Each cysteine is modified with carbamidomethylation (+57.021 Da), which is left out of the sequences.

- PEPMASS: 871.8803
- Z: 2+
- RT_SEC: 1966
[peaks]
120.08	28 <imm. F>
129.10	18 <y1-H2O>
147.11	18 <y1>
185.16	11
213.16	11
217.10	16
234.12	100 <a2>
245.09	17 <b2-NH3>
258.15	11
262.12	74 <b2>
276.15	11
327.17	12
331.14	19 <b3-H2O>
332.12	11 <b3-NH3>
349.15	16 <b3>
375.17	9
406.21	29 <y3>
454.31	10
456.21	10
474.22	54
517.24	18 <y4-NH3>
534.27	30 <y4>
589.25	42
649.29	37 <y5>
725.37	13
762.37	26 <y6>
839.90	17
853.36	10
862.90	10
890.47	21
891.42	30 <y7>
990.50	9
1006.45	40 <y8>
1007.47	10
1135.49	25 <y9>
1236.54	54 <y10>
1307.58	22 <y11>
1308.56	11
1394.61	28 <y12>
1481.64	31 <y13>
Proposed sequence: NFSSATEDEIDQCVK - very strong
Elemental formula: C71H111N19O30S
Precursor mass error: -0.3 ppm
Cleavages seen: 12 of 14
Precursor neutral mass: 1741.746 Da
Order taken from the database: N1-F2, C13-V14

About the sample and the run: Sample conditions: run type: standard. For these spectra the fragmentation method was HCD. Source: synthetic peptides.